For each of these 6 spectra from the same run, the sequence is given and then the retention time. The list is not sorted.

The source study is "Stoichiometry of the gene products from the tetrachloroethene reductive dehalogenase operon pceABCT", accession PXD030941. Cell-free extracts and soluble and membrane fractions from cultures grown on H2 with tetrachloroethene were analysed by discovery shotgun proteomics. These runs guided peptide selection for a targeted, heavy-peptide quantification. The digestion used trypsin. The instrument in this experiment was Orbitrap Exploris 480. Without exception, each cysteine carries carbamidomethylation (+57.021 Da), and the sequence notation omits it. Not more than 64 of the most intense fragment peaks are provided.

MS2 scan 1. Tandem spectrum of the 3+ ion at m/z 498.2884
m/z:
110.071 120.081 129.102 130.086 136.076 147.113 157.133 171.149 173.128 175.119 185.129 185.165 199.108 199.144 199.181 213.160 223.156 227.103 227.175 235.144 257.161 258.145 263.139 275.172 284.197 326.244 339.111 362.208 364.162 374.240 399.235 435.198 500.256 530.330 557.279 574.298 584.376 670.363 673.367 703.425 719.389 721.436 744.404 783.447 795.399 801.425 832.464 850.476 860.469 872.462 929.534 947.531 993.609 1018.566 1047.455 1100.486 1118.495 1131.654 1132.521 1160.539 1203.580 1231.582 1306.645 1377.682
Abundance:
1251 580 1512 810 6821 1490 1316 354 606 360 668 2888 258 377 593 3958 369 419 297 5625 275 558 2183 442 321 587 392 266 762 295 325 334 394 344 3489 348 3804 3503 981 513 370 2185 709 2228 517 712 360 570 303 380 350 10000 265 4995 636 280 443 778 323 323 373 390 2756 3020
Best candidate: YVVLAPEHPLVQK, 99%
Explained peaks: 147.113 [y1], 275.172 [y2], 374.240 [y3], 584.376 [y5], 721.436 [y6], 850.476 [y7], 947.531 [y8], 1018.566 [y9], 1131.654 [y10], 263.139 [b2], 362.208 [b3], 129.102 [y1-H2O], 130.086 [y1-NH3], 257.161 [y2-H2O], 258.145 [y2-NH3], 832.464 [y7-H2O], 235.144 [a2], 157.133 [int(LA-CO)], 171.149 [int(VV-CO)], 185.129 [int(LA)], 185.165 [int(VL-CO)], 199.108 [int(PE-CO)], 199.144 [int(VV)], 213.160 [int(VL)], 227.103 [int(PE)], 284.197 [int(VLA)], 364.162 [int(PEH)], 435.198 [int(APEH)], 574.298 [int(PEHPL)], 673.367 [int(PEHPLV)], 110.071 [immonium H], 136.076 [immonium Y]
Eluted at 54.3 min

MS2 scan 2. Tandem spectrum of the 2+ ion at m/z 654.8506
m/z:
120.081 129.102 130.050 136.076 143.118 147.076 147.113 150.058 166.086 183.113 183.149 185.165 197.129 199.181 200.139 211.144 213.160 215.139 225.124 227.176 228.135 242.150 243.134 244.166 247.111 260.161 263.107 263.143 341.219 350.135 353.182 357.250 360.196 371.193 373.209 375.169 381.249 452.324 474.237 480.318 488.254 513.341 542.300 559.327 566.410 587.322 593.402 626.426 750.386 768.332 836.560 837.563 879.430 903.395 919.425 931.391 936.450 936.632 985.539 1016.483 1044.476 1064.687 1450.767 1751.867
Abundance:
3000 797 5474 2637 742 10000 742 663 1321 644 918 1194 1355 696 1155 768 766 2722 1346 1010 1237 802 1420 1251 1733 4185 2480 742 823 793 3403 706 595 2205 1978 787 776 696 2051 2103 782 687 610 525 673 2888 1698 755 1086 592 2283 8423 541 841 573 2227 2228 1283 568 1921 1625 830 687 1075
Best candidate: VM(ox)INIYEGLLQ, 90%
Explained peaks: 147.076 [y1], 260.161 [y2], 247.111 [b2], 360.196 [b3], 474.237 [b4], 587.322 [b5], 750.386 [b6], 879.430 [b7], 936.450 [b8], 130.050 [y1-NH3], 242.150 [y2-H2O], 243.134 [y2-NH3], 183.113 [b2-CH4SO], 919.425 [b8-NH3], 985.539 [b9-CH4SO], 559.327 [a5], 341.219 [int(INI)], 350.135 [int(YEG)], 375.169 [int(M(ox)IN)], 488.254 [int(M(ox)INI)], 136.076 [immonium Y]
Eluted at 73.5 min

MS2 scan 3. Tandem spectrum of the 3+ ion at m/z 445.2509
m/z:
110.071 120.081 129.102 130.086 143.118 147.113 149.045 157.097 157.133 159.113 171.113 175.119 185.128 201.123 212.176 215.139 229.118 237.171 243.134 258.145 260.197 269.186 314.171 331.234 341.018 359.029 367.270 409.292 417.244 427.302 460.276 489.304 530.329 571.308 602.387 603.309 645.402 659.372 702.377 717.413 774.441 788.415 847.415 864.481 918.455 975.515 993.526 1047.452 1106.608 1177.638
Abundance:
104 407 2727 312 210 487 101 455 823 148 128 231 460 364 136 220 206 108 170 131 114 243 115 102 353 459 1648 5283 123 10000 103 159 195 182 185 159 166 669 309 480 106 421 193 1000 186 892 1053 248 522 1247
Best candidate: GVALEFKEEALK, 99%
Explained peaks: 147.113 [y1], 260.197 [y2], 331.234 [y3], 460.276 [y4], 717.413 [y6], 864.481 [y7], 993.526 [y8], 1106.608 [y9], 1177.638 [y10], 157.097 [b2], 130.086 [y1-NH3], 571.308 [y5-H2O], 975.515 [y8-H2O], 129.102 [a2], 314.171 [int(ALE)], 120.081 [immonium F]
Eluted at 54.9 min

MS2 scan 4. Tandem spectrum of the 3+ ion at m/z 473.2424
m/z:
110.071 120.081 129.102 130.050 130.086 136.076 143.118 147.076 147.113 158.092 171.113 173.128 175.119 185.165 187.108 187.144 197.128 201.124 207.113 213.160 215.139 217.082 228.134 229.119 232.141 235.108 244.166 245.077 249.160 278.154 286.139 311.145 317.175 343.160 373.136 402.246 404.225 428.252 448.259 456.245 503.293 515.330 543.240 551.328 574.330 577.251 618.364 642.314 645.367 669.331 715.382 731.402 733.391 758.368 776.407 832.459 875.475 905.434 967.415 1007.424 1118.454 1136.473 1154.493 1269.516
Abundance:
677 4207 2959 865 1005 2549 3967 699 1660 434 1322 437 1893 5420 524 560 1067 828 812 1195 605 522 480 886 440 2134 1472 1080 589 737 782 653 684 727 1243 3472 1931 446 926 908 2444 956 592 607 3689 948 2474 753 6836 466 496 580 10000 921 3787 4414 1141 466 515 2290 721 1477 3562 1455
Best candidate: GLDEQVMAAVQTR, 99%
Explained peaks: 175.119 [y1], 404.225 [y3], 503.293 [y4], 574.330 [y5], 645.367 [y6], 776.407 [y7], 875.475 [y8], 171.113 [b2], 286.139 [b3], 543.240 [b5], 642.314 [b6], 158.092 [y1-NH3], 143.118 [a2], 373.136 [int(DEQ)]
Eluted at 58.8 min

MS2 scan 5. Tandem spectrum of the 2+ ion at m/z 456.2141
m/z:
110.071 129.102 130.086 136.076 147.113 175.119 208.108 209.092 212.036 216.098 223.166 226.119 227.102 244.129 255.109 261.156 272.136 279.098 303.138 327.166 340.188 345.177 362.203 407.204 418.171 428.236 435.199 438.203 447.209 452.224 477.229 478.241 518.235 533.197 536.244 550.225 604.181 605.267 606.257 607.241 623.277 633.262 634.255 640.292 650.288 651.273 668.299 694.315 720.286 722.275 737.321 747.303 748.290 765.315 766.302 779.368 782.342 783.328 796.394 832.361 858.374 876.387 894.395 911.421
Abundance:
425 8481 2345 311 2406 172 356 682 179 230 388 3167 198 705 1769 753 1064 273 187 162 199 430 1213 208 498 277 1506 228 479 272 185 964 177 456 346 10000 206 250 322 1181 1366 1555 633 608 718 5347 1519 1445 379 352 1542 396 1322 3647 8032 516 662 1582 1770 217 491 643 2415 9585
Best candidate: DRYDTNK, 99%
Explained peaks: 147.113 [y1], 261.156 [y2], 362.203 [y3], 477.229 [y4], 640.292 [y5], 796.394 [y6], 272.136 [b2], 435.199 [b3], 550.225 [b4], 651.273 [b5], 765.315 [b6], 129.102 [y1-H2O], 130.086 [y1-NH3], 244.129 [y2-NH3], 345.177 [y3-NH3], 779.368 [y6-NH3], 255.109 [b2-NH3], 418.171 [b3-NH3], 533.197 [b4-NH3], 633.262 [b5-H2O], 747.303 [b6-H2O], 748.290 [b6-NH3], 407.204 [a3], 623.277 [a5], 737.321 [a6], 447.209 [p-H2O 2+], 911.421 [p], 216.098 [int(TN)], 279.098 [int(YD)], 536.244 [int(RYDT)], 136.076 [immonium Y]
Eluted at 26.7 min

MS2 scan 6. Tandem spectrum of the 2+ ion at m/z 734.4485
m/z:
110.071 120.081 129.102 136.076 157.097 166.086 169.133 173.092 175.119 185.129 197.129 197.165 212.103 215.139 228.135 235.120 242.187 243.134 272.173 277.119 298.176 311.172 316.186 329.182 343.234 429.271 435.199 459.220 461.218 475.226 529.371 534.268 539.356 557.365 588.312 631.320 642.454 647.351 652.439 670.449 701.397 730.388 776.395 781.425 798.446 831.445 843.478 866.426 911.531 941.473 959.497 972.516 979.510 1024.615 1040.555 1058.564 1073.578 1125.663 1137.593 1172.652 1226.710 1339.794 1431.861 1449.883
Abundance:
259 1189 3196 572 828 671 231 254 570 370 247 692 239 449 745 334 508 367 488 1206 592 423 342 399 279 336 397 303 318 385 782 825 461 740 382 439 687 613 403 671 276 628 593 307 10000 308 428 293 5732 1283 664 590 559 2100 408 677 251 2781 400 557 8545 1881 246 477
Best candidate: KITTILPILGGGER, 99%
Explained peaks: 175.119 [y1], 475.226 [y5], 588.312 [y6], 701.397 [y7], 798.446 [y8], 911.531 [y9], 1024.615 [y10], 1125.663 [y11], 1226.710 [y12], 1339.794 [y13], 242.187 [b2], 343.234 [b3], 557.365 [b5], 670.449 [b6], 781.425 [y8-NH3], 539.356 [b5-H2O], 652.439 [b6-H2O], 529.371 [a5], 642.454 [a6], 197.129 [int(IT-H2O)], 215.139 [int(IT)], 228.135 [int(LGG)], 298.176 [int(ITT-H2O)], 316.186 [int(ITT)], 429.271 [int(ITTI)]
Eluted at 64.3 min